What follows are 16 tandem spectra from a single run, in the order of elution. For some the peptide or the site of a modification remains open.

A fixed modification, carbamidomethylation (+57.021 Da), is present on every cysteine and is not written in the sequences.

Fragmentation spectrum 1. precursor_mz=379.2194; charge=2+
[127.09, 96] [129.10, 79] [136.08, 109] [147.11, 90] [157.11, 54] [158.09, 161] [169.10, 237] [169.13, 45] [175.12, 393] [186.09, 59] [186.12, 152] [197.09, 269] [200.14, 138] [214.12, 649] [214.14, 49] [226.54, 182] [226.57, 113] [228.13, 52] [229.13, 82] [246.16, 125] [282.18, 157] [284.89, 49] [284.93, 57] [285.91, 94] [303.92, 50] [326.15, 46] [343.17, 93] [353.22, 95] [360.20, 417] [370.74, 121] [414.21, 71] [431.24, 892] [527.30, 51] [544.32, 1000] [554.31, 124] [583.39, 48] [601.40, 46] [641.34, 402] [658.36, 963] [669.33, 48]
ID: VNLANAR (0.99)
Theoretical neutral mass: 756.4242 Da; Bonds covered: 6 of 6
Marked peaks: 157.11 -> y1-H2O, 158.09 -> y1-NH3, 175.12 -> y1, 186.09 -> internal-AN, 186.12 -> a2, 197.09 -> b2-NH3, 200.14 -> internal-NL-CO, 214.12 -> b2, 228.13 -> internal-NL, 229.13 -> y2-NH3, 246.16 -> y2, 343.17 -> y3-NH3, 360.20 -> y3, 414.21 -> y4-NH3, 431.24 -> y4, 527.30 -> y5-NH3, 544.32 -> y5, 641.34 -> y6-NH3, 658.36 -> y6

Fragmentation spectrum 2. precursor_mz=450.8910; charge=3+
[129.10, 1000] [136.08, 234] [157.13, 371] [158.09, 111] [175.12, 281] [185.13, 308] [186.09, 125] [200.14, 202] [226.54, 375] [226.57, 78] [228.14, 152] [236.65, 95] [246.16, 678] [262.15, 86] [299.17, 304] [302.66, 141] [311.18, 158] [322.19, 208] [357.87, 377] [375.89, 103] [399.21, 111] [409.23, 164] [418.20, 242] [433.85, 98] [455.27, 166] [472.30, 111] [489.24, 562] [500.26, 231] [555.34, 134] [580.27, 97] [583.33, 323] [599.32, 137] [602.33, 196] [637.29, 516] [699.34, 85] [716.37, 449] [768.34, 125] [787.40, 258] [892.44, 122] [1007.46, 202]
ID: LRGQQMGEEFR (0.99)
Theoretical neutral mass: 1349.6510 Da; Bonds covered: 6 of 10
Marked peaks: 158.09 -> y1-NH3, 175.12 -> y1, 228.14 -> b4^2, 322.19 -> y2, 455.27 -> b4, 555.34 -> a5, 580.27 -> y4, 583.33 -> b5, 637.29 -> y5, 768.34 -> y6
Likely interfering peptide: LANLAGDAR/2 at m/z 450.75, with 185.13 -> b2, 246.16 -> y2, 299.17 -> b3, 418.20 -> y4, 489.24 -> y5, 602.33 -> y6, 716.37 -> y7, 787.40 -> y8

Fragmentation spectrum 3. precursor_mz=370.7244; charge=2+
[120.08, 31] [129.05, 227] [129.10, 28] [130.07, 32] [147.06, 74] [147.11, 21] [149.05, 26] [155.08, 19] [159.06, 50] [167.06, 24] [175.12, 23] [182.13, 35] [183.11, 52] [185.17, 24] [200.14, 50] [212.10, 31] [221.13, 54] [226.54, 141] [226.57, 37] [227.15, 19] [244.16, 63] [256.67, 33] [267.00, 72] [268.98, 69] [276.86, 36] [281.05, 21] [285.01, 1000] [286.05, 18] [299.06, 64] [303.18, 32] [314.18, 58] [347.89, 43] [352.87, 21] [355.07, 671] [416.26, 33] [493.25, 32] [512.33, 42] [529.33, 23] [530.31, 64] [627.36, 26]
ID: LPNIAGR (0.90)
Theoretical neutral mass: 739.4341 Da; Bonds covered: 5 of 6
Marked peaks: 175.12 -> y1, 303.18 -> y3, 314.18 -> y6^2, 416.26 -> y4, 530.31 -> y5, 627.36 -> y6

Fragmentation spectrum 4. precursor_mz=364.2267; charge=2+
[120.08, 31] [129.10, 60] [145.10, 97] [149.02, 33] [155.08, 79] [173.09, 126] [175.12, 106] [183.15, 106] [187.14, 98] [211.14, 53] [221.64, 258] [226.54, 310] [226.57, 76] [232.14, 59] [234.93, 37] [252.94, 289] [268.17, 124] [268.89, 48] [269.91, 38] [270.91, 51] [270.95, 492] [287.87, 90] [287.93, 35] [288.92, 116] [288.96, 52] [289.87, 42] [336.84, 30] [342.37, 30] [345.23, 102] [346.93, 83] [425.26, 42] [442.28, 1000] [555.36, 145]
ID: ATIPLGR (0.99)
Theoretical neutral mass: 726.4388 Da; Bonds covered: 5 of 6
Marked peaks: 145.10 -> a2, 155.08 -> b2-H2O, 173.09 -> b2, 175.12 -> y1, 183.15 -> internal-IP-CO, 211.14 -> internal-IP, 221.64 -> y4^2, 232.14 -> y2, 268.17 -> b3-H2O, 345.23 -> y3, 425.26 -> y4-NH3, 442.28 -> y4, 555.36 -> y5

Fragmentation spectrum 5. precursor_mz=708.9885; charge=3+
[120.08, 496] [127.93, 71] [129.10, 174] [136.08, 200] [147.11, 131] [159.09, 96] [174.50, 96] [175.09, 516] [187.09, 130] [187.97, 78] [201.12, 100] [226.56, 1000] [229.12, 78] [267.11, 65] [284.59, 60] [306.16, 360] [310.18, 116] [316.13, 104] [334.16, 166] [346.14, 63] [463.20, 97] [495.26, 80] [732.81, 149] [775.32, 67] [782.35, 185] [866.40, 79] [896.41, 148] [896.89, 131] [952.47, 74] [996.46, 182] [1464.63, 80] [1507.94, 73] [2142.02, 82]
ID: FWEVVSDEHGIDTDGQYK (0.90)
Theoretical neutral mass: 2123.9436 Da; Bonds covered: 8 of 17
Marked peaks: 120.08 -> imm. F, 129.10 -> y1-H2O, 136.08 -> imm. Y, 147.11 -> y1, 159.09 -> imm. W, 201.12 -> internal-EV-CO, 229.12 -> internal-EV, 267.11 -> internal-EH, 306.16 -> a2, 310.18 -> y2, 316.13 -> internal-WE, 334.16 -> b2, 463.20 -> b3, 495.26 -> y4, 732.81 -> y13^2, 782.35 -> y14^2, 896.41 -> y16^2, 996.46 -> y9, 1464.63 -> y13

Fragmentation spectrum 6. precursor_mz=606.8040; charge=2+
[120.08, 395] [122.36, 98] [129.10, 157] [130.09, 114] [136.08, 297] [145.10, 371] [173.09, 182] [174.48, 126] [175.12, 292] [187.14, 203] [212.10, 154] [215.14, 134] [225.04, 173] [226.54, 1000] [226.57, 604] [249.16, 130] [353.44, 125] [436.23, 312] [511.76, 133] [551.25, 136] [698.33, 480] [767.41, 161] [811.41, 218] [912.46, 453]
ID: TAQTIFDFNR (0.99)
Theoretical neutral mass: 1211.5935 Da; Bonds covered: 7 of 9
Marked peaks: 120.08 -> imm. F, 145.10 -> a2, 173.09 -> b2, 175.12 -> y1, 187.14 -> internal-TI-CO, 215.14 -> internal-TI, 436.23 -> y3, 511.76 -> y8-H2O^2, 551.25 -> y4, 698.33 -> y5, 811.41 -> y6, 912.46 -> y7

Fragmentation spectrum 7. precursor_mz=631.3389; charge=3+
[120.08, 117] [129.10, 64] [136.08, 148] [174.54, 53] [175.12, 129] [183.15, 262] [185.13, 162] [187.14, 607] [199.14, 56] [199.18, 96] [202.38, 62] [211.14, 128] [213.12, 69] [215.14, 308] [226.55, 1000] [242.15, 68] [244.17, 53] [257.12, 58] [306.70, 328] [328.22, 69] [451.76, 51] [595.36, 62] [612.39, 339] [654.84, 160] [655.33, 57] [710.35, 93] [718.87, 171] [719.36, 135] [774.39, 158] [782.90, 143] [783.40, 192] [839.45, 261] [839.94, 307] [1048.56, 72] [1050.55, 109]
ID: TLIQQYFSSPDPALRR (0.90)
Theoretical neutral mass: 1890.9952 Da; Bonds covered: 6 of 15
Marked peaks: 120.08 -> imm. F, 136.08 -> imm. Y, 175.12 -> y1, 185.13 -> internal-AL, 187.14 -> a2, 215.14 -> b2, 242.15 -> internal-IQ, 257.12 -> internal-QQ, 306.70 -> y5^2, 328.22 -> b3, 595.36 -> y5-NH3, 612.39 -> y5, 654.84 -> y11^2, 710.35 -> y12-NH3^2, 718.87 -> y12^2, 774.39 -> y13-NH3^2, 782.90 -> y13^2, 783.40 -> y13^2 isotope, 839.45 -> y14^2, 839.94 -> y14^2 isotope

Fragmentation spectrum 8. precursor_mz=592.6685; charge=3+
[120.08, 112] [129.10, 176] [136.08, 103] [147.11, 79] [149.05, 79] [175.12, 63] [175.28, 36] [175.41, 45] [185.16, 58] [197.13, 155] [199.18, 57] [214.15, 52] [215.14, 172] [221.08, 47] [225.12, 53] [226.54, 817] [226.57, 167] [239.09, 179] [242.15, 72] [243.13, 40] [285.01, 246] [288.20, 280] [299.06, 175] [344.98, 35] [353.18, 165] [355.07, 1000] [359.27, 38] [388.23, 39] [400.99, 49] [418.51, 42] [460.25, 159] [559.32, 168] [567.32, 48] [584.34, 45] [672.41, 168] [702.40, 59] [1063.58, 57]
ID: EIQLTKYEVLVGDIR (0.99)
Theoretical neutral mass: 1774.9829 Da; Bonds covered: 6 of 14
Marked peaks: 136.08 -> imm. Y, 175.12 -> y1, 215.14 -> a2, 225.12 -> b2-H2O, 288.20 -> y2, 353.18 -> b3-H2O, 460.25 -> y4, 559.32 -> y5, 567.32 -> b5-H2O, 672.41 -> y6, 1063.58 -> y9

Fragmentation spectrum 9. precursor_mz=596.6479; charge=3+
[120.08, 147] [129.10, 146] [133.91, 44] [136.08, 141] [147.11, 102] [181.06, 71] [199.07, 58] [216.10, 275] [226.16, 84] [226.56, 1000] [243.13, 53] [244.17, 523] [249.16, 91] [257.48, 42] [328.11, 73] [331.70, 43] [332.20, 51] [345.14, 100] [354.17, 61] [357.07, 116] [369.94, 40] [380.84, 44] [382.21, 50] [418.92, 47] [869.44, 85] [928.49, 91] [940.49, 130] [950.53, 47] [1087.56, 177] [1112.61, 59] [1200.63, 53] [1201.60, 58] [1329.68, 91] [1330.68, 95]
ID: SQELFAALNALRDDPK (0.90)
Theoretical neutral mass: 1786.9214 Da; Bonds covered: 6 of 15
Marked peaks: 120.08 -> imm. F, 129.10 -> y1-H2O, 147.11 -> y1, 199.07 -> b2-NH3, 216.10 -> b2, 226.16 -> y2-H2O, 244.17 -> y2, 328.11 -> b3-NH3, 332.20 -> internal-LFA, 345.14 -> b3, 928.49 -> y8, 1112.61 -> y10

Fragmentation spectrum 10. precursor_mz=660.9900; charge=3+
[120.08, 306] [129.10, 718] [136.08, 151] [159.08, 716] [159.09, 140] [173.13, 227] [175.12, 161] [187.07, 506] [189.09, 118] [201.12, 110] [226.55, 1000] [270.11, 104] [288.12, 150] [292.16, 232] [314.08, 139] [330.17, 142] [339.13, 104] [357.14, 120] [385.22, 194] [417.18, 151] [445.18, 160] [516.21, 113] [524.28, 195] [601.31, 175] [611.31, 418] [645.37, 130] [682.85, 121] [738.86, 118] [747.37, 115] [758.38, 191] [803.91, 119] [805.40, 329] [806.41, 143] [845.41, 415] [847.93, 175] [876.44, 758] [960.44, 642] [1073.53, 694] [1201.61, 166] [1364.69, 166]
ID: DATSLEYKLDSFSSVYR (0.99)
Theoretical neutral mass: 1979.9476 Da; Bonds covered: 13 of 16
Marked peaks: 120.08 -> imm. F, 136.08 -> imm. Y, 159.08 -> a2, 173.13 -> internal-SL-CO, 175.12 -> y1, 187.07 -> b2, 189.09 -> internal-TS, 201.12 -> internal-SL, 270.11 -> b3-H2O, 288.12 -> b3, 292.16 -> internal-YK, 330.17 -> internal-SLE, 357.14 -> b4-H2O, 524.28 -> y4, 601.31 -> y10^2, 611.31 -> y5, 682.85 -> y11^2, 738.86 -> y12-NH3^2, 747.37 -> y12^2, 758.38 -> y6, 803.91 -> y13^2, 845.41 -> y7, 960.44 -> y8, 1073.53 -> y9, 1201.61 -> y10, 1364.69 -> y11

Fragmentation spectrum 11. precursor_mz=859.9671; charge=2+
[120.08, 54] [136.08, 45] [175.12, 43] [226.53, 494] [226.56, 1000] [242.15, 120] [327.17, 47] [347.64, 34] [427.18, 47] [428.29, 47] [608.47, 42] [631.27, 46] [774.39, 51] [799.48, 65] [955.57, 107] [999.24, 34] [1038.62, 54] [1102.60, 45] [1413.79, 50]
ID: LQFDIM(+15.99)GVNNLVIAR (0.90)
Theoretical neutral mass: 1717.9185 Da; Bonds covered: 5 of 14
Marked peaks: 120.08 -> imm. F, 175.12 -> y1, 242.15 -> b2, 799.48 -> y7, 955.57 -> y9, 1102.60 -> y10, 1413.79 -> y13-CH4SO

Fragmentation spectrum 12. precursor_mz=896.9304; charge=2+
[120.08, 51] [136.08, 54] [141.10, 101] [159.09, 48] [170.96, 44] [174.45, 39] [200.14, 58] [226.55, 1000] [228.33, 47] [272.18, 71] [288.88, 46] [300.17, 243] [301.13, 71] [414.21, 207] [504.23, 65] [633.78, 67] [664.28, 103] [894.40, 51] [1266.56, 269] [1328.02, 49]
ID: LWNLPCVFVCENNK (0.90)
Theoretical neutral mass: 1791.8436 Da; Bonds covered: 4 of 13
Marked peaks: 120.08 -> imm. F, 159.09 -> imm. W, 272.18 -> a2, 300.17 -> b2, 414.21 -> b3, 504.23 -> internal-PCVF, 633.78 -> y10^2, 664.28 -> y5, 1266.56 -> y10

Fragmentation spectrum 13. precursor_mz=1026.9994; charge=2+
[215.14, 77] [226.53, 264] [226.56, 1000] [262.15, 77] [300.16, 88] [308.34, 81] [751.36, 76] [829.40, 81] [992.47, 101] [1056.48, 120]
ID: ELGIDLDQLYAAM(+15.99)VQDSR (0.60)
Marked peaks: 215.14 -> a2, 262.15 -> y2, 300.16 -> b3, 1056.48 -> y9

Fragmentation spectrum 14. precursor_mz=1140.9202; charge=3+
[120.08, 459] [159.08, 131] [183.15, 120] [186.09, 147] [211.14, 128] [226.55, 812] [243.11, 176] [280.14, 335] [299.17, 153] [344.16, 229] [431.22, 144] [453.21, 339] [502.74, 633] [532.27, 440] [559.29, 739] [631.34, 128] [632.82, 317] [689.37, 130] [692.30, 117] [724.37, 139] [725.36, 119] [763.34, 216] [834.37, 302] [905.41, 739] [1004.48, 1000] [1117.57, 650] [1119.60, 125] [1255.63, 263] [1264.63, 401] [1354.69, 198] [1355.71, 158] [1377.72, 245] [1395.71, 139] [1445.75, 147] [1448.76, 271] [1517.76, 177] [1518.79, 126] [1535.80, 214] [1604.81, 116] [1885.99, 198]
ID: AAHPDEAAAAVLFLASPLASYVSGHTLEVTGGQGI (0.99)
Theoretical neutral mass: 3419.7361 Da; Bonds covered: 18 of 34
Marked peaks: 120.08 -> imm. F, 159.08 -> internal-AS, 183.15 -> internal-PL-CO, 186.09 -> internal-GQ, 211.14 -> internal-PL, 243.11 -> internal-GGQ, 280.14 -> b3, 299.17 -> y3-H2O, 344.16 -> internal-TGGQ, 431.22 -> y5, 453.21 -> b10^2, 502.74 -> b11^2, 532.27 -> y6, 559.29 -> b12^2, 631.34 -> y7, 632.82 -> b13^2, 689.37 -> b14^2, 692.30 -> b7, 763.34 -> b8, 834.37 -> b9, 905.41 -> b10, 1004.48 -> b11, 1117.57 -> b12, 1255.63 -> y13, 1264.63 -> b13, 1354.69 -> y14, 1377.72 -> b14, 1395.71 -> b28^2, 1448.76 -> b15, 1517.76 -> y15, 1535.80 -> b16, 1604.81 -> y16, 1885.99 -> y19

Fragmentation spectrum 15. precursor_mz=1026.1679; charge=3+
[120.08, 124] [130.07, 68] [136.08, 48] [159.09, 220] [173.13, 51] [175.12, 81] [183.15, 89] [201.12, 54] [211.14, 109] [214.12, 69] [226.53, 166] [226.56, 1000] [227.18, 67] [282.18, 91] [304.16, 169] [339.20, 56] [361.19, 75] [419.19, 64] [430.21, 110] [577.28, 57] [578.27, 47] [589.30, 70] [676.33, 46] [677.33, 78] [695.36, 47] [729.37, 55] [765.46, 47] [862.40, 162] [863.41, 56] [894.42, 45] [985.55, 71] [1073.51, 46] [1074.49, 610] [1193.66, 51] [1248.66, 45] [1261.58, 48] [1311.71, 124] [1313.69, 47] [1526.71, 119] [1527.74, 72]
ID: SLPLASTLLSFSIEQDNWPDWSGIDER (0.90)
Theoretical neutral mass: 3075.4825 Da; Bonds covered: 7 of 26
Marked peaks: 120.08 -> imm. F, 159.09 -> imm. W, 173.13 -> a2, 175.12 -> y1, 201.12 -> b2, 282.18 -> internal-PLA, 304.16 -> y2, 419.19 -> y3, 589.30 -> y5, 676.33 -> y6, 765.46 -> b8-H2O, 1074.49 -> y9

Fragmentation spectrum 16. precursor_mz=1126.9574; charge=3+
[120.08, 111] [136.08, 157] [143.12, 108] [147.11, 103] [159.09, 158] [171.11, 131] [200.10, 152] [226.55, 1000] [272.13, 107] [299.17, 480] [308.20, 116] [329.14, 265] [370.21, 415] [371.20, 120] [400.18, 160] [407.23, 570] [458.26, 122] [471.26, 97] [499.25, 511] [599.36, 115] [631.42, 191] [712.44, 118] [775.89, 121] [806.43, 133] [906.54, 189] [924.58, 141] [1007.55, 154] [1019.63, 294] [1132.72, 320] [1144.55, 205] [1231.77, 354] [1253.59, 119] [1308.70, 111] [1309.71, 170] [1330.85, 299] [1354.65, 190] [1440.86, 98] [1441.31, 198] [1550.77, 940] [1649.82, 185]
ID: AVQAEPPIPLIFQLLVVPVTDNTATTSGVPYK (0.90)
Theoretical neutral mass: 3377.8486 Da; Bonds covered: 10 of 31
Marked peaks: 120.08 -> imm. F, 136.08 -> imm. Y, 143.12 -> a2, 147.11 -> y1, 171.11 -> b2, 200.10 -> internal-QA, 299.17 -> b3, 308.20 -> internal-PPI, 329.14 -> internal-QAE, 370.21 -> b4, 407.23 -> y3, 471.26 -> a5, 499.25 -> b5, 599.36 -> internal-PLIFQ, 631.42 -> internal-PPIPLI, 712.44 -> internal-PLIFQL, 775.89 -> y15^2, 806.43 -> b8, 1253.59 -> y12, 1354.65 -> y13, 1550.77 -> y15

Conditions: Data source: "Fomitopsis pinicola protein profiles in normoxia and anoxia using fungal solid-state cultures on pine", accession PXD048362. The sample was prepared from Fomitopsis pinicola. Protease: trypsin. The instrument was Orbitrap Exploris 480.